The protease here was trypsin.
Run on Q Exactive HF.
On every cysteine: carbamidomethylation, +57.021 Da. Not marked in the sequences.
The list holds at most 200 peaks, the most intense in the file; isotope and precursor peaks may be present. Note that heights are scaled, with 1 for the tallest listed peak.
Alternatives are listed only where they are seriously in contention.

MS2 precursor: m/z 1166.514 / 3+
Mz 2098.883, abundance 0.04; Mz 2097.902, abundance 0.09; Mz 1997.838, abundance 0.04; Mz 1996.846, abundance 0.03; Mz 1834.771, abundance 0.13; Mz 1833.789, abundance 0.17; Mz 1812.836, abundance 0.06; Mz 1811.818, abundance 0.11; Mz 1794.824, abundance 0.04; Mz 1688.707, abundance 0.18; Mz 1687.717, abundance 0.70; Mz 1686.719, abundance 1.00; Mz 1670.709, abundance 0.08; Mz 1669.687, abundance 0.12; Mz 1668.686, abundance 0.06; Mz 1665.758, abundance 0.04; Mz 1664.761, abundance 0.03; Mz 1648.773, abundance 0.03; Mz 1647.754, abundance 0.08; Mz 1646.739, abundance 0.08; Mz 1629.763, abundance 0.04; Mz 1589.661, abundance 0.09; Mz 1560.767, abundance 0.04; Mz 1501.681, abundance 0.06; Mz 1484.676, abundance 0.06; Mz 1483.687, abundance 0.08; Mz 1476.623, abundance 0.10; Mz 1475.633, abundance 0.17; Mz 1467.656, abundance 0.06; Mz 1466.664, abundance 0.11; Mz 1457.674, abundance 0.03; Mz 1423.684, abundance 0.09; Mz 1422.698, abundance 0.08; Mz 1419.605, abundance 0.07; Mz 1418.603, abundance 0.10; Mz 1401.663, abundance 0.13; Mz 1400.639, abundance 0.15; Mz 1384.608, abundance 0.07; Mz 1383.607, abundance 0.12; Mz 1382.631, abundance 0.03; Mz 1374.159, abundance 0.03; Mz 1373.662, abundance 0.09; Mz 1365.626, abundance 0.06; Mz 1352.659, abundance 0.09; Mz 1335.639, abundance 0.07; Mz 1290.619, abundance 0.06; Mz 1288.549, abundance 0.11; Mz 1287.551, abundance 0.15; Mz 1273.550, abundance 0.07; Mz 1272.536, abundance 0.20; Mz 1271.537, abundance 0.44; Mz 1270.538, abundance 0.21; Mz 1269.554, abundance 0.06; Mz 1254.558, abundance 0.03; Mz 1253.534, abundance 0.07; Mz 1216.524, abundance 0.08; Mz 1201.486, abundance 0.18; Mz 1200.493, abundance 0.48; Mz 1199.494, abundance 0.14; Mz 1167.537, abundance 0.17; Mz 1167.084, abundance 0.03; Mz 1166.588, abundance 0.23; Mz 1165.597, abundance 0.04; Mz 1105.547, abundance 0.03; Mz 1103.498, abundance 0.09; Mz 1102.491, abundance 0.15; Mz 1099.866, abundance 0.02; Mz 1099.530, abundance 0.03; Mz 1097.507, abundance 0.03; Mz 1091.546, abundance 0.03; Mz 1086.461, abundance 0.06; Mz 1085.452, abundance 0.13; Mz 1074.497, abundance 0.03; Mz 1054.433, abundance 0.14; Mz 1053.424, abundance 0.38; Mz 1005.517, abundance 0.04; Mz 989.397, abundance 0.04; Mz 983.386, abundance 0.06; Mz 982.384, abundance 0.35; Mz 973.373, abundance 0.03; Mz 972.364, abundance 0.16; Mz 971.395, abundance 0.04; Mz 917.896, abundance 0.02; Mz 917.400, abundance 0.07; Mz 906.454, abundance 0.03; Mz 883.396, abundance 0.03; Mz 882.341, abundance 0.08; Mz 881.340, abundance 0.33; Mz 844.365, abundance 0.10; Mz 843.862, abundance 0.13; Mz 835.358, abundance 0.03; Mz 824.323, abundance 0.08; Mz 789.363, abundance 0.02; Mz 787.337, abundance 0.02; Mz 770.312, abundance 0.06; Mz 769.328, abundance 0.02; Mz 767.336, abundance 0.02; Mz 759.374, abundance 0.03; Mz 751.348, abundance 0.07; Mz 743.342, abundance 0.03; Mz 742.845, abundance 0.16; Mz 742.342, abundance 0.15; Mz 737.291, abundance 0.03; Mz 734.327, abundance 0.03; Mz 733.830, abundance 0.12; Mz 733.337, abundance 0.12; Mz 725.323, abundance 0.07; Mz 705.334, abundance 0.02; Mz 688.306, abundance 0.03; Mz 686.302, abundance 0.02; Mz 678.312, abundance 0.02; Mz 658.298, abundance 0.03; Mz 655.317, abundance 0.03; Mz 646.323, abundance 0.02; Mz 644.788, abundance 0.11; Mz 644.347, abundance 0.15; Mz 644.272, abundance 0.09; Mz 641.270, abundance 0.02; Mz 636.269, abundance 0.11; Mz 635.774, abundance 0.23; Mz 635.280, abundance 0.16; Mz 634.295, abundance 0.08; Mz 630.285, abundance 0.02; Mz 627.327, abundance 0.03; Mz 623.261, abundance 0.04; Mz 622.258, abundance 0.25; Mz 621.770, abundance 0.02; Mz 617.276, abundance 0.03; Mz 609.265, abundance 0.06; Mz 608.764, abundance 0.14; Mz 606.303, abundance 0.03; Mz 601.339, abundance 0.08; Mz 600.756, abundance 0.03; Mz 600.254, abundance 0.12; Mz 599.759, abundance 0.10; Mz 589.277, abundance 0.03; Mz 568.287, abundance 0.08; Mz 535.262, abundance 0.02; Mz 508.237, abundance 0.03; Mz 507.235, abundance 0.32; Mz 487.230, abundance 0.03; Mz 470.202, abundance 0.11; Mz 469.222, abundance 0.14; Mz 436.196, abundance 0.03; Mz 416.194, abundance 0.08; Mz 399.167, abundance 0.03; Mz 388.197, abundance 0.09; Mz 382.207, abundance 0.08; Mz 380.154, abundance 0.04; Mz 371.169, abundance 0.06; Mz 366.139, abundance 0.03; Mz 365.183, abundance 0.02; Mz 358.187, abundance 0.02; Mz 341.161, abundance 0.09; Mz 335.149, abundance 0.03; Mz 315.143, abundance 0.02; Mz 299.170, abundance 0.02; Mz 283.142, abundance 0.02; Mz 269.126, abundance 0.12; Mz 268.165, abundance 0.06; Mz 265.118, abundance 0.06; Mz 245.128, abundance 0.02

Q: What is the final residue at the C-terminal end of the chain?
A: Arginine, i.e. R.

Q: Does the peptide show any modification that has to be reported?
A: No modification to report.

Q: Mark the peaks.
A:
y2 335.149
y3 436.196
y4 507.235
y5 622.258
y6 737.291
y7 824.323
y8 881.340
y9 982.384
y10 1053.424
y11 1200.493
y12 1271.537
y13 1418.603
y14 1475.633
y15 1589.661
y16 1686.719
y16(2+) 843.862
y17 1833.789
y17(2+) 917.400
y18 1996.846
y19 2097.902
b6 658.298
b7 787.337
b9 989.397
b10 1102.491
b11 1216.524
b11(2+) 608.764
b12 1287.551
b12(2+) 644.272
b13 1400.639
b14 1501.681
b14(2+) 751.348
b15 1664.761
b16 1811.818
y12-H2O 1253.534
y16-H2O 1668.686
y16-NH3 1669.687
y16-NH3(2+) 835.358
b6-NH3 641.270
b7-H2O 769.328
b7-NH3 770.312
b9-H2O 971.395
b9-NH3 972.364
b10-NH3 1085.452
b11-NH3 1199.494
b11-H2O(2+) 599.759
b11-NH3(2+) 600.254
b12-H2O 1269.554
b12-NH3 1270.538
b12-H2O(2+) 635.280
b12-NH3(2+) 635.774
b13-H2O 1382.631
b13-NH3 1383.607
b14-H2O 1483.687
b14-H2O(2+) 742.342
b14-NH3(2+) 742.845
b15-H2O 1646.739
b16-NH3 1794.824
internal FP 245.128
internal TY 265.118
internal PNG 269.126
internal INA 299.170
internal FPNG 416.194
internal PNGFA 487.230
internal PNGFAF 634.295
y4 M+1 508.237
b11-NH3(2+) M+1 600.756
b11(2+) M+1 609.265
y5 M+1 623.261
b14-NH3(2+) M+1 743.342
y16(2+) M+1 844.365
y8 M+1 882.341
y17(2+) M+1 917.896
b9-NH3 M+1 973.373
y9 M+1 983.386
y10 M+1 1054.433
b10-NH3 M+1 1086.461
b10 M+1 1103.498
y12 M+1 1272.536
y12 M+2 1273.550
b12 M+1 1288.549
b13-NH3 M+1 1384.608
y13 M+1 1419.605
b15-H2O M+1 1647.754
b15 M+1 1665.758
y16 M+1 1687.717
y16 M+2 1688.707
b16 M+1 1812.836
y18 M+1 1997.838

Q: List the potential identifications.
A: QTFSGHESDINAITYFPNGFAFATGSDDATCR (99%)

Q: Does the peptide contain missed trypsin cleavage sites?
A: There are none.

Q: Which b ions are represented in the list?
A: b6, b7, b9, b10, b11, b12, b13, b14, b15 and b16.

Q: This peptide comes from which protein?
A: Guanine nucleotide-binding protein subunit beta (DPMN_124226, A0A9D4GV91), residues 221 to 252.